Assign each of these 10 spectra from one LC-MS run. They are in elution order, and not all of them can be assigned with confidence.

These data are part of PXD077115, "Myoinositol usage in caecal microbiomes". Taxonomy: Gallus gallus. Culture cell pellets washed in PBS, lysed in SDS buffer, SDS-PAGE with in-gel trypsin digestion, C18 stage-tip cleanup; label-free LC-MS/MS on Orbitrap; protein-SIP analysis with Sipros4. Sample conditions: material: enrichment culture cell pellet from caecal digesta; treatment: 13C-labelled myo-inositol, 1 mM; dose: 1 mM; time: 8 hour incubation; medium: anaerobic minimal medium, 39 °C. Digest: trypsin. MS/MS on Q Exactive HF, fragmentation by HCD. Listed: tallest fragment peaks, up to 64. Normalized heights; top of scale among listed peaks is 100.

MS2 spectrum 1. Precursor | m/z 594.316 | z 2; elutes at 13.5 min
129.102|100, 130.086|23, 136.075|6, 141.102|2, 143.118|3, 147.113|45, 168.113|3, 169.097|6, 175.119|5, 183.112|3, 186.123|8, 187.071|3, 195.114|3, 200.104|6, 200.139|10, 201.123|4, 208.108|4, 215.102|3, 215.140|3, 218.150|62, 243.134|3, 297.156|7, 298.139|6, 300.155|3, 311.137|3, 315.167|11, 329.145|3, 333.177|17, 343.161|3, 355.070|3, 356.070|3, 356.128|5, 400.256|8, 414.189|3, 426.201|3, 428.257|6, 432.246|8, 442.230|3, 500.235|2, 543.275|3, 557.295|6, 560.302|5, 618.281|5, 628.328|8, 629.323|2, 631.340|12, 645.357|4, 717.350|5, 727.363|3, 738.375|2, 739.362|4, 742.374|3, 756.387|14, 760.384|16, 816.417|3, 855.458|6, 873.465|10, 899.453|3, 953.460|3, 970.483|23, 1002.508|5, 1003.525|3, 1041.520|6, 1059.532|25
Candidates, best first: unassigned
Observed mass: 1186.617 Da

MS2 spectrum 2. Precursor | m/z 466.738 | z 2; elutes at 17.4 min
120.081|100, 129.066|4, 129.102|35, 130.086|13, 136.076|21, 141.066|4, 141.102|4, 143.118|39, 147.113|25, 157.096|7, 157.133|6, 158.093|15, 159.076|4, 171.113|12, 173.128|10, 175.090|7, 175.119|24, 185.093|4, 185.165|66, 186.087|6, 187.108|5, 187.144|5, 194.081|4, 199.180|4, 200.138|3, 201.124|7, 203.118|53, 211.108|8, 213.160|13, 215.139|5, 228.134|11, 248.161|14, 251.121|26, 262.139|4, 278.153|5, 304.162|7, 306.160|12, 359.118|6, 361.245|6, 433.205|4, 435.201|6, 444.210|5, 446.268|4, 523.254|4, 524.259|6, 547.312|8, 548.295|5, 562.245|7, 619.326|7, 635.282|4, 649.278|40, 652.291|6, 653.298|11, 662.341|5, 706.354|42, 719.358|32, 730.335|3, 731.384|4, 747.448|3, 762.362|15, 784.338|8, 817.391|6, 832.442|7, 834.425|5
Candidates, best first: no confident match
Observed mass: 931.461 Da

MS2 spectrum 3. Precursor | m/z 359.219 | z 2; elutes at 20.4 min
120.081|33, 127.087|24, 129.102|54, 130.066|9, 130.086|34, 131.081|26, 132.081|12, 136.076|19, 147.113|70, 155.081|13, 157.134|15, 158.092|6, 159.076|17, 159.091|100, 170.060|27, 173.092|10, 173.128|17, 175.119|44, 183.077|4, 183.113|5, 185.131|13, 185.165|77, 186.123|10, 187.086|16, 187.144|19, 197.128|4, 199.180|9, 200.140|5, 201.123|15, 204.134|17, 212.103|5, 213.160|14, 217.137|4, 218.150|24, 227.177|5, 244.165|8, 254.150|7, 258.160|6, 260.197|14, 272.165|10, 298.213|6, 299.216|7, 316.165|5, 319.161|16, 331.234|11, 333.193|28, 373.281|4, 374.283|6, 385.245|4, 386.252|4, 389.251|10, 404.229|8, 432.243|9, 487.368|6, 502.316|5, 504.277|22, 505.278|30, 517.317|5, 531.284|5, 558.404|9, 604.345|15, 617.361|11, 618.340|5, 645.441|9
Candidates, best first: no confident match
Observed mass: 716.423 Da

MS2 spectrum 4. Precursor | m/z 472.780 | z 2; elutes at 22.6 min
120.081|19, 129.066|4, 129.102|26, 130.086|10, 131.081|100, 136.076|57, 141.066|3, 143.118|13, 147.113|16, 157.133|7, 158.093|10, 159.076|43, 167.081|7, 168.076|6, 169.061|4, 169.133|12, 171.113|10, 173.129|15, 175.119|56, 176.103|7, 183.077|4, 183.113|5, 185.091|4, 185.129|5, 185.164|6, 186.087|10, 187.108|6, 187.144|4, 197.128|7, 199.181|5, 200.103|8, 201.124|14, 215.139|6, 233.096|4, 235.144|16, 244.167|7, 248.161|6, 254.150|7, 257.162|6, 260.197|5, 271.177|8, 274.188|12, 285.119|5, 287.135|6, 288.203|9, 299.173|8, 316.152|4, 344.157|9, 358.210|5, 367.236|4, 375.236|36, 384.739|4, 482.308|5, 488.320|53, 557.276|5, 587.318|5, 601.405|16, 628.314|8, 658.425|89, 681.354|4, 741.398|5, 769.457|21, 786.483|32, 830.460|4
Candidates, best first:
1. GTQGILLSR (prob. 90%)
2. GTQGILSLR (prob. 5%)
Two adjacent residues could be the other way round.
Calculated mass: 943.5451 Da; Observed mass: 943.545 Da; Residues the ladder does not order: G1-T2, L7-S8
Fragment ions under the best match:
mz,ion
131.08,a2
141.07,b2-H2O
143.12,int. GI-CO
158.09,y1-NH3
159.08,b2
171.11,int. GI
173.13,int. LS-CO
175.12,y1
183.11,int. LS-H2O
186.09,int. QG
201.12,int. LS
287.14,b3
299.17,int. QGI
344.16,b4
358.21,y3-NH3
375.24,y3
384.74,y7-H2O²⁺
488.32,y4
601.41,y5
658.43,y6
769.46,y7-NH3
786.48,y7

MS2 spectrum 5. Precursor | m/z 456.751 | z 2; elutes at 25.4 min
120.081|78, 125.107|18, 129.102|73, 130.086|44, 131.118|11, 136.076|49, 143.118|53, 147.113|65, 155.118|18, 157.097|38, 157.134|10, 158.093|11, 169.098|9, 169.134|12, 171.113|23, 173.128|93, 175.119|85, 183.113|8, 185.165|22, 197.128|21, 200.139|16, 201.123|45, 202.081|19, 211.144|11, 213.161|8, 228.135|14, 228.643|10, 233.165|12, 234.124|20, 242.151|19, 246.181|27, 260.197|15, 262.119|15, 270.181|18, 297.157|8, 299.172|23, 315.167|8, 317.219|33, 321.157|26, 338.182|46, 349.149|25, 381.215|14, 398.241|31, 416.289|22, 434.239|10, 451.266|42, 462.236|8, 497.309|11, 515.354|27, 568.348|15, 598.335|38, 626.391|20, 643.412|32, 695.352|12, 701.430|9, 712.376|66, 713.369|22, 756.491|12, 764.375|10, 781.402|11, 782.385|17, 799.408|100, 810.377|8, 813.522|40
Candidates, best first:
1. LSNFIYR (prob. 98%)
Calculated mass: 911.4865 Da; Observed mass: 911.487 Da; Residues the ladder does not order: none
Fragment ions:
mz,ion
120.08,F immonium
136.08,Y immonium
158.09,y1-NH3
173.13,a2
175.12,y1
183.11,b2-H2O
201.12,b2
202.08,int. SN
234.12,int. NF-CO
262.12,int. NF
297.16,b3-H2O
315.17,b3
321.16,y2-NH3
338.18,y2
349.15,int. SNF
434.24,y3-NH3
451.27,y3
462.24,b4
598.34,y4
695.35,y5-NH3
712.38,y5
781.40,y6-H2O
782.39,y6-NH3
799.41,y6

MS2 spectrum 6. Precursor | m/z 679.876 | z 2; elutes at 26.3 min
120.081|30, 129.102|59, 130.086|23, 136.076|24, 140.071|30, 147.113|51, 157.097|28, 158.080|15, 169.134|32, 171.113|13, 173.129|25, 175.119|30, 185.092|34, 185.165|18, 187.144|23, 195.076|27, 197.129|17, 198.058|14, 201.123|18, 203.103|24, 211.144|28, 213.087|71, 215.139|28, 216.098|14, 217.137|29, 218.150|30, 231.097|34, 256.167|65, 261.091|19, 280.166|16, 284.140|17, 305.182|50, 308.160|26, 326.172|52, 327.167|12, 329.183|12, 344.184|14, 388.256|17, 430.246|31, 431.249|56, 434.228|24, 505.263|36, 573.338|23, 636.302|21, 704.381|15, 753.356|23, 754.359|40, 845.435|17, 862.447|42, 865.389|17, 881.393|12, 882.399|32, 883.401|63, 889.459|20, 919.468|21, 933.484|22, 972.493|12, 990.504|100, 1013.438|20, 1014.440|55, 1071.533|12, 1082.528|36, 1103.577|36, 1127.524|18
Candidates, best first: no confident match
Observed mass: 1357.737 Da

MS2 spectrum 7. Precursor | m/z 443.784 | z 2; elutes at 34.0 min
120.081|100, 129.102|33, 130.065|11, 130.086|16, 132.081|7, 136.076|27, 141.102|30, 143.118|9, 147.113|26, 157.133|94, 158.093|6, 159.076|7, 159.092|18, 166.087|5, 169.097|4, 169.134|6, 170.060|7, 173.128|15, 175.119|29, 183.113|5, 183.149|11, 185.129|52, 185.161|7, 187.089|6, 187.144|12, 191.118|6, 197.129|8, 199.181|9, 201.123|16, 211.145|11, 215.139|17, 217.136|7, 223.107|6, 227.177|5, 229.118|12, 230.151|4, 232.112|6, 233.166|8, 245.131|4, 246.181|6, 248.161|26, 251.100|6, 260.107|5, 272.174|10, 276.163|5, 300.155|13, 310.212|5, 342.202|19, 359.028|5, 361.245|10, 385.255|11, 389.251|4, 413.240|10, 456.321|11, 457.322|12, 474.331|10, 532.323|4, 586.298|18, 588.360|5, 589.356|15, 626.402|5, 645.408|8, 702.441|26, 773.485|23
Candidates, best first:
1. LALDLLTK (prob. 98%)
Calculated mass: 885.5535 Da; Observed mass: 885.553 Da; Residues the ladder does not order: none
Fragment ions:
mz,ion
129.10,y1-H2O
130.09,y1-NH3
147.11,y1
157.13,a2
185.13,b2
230.15,y2-H2O
248.16,y2
300.16,int. ALD
342.20,int. LDL
361.25,y3
413.24,b4
456.32,y4-H2O
474.33,y4
589.36,y5
702.44,y6
773.49,y7

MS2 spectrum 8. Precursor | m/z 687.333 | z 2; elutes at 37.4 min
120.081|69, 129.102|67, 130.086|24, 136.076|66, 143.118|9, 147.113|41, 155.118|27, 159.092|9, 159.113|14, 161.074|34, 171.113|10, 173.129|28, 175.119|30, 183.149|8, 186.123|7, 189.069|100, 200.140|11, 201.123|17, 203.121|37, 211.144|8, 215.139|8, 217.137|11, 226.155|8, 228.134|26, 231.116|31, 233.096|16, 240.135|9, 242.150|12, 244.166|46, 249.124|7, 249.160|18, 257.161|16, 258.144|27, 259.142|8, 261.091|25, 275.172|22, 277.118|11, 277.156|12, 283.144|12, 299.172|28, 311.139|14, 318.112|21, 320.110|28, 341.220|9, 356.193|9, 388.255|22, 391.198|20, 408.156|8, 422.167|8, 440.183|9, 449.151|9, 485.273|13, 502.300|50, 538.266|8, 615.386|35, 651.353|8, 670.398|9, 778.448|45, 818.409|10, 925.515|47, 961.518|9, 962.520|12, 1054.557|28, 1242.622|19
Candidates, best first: no peptide assigned
Observed mass: 1372.651 Da

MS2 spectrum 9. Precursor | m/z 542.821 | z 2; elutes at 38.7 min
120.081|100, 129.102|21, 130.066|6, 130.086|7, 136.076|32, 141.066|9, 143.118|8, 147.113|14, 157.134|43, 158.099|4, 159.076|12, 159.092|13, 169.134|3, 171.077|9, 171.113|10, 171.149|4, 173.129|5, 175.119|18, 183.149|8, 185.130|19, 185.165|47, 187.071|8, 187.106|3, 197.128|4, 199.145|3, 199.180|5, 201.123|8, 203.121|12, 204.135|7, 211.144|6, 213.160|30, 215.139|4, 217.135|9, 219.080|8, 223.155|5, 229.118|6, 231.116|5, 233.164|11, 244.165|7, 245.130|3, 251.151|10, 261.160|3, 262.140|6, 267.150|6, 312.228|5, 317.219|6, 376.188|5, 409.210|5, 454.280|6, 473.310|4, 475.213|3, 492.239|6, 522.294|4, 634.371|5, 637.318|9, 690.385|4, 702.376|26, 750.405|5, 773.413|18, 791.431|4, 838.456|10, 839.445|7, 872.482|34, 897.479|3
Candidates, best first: none found
Observed mass: 1083.627 Da

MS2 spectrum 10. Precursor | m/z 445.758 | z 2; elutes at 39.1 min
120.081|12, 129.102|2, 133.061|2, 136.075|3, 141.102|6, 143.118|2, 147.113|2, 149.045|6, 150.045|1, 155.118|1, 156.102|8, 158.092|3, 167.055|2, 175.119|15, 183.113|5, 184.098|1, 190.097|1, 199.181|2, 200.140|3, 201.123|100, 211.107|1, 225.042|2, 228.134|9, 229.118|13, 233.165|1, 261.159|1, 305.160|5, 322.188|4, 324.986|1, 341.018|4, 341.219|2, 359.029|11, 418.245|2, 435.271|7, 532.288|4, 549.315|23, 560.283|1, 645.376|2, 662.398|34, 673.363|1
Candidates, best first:
1. DIINLFR (prob. 90%)
Calculated mass: 889.5022 Da; Observed mass: 889.501 Da; Residues the ladder does not order: D1-I2
Fragment ions:
mz,ion
120.08,F immonium
158.09,y1-NH3
175.12,y1
200.14,int. IN-CO
201.12,a2
211.11,b2-H2O
228.13,int. IN
229.12,b2
233.17,int. LF-CO
261.16,int. LF
305.16,y2-NH3
322.19,y2
341.22,int. IIN
418.25,y3-NH3
435.27,y3
532.29,y4-NH3
549.32,y4
645.38,y5-NH3
662.40,y5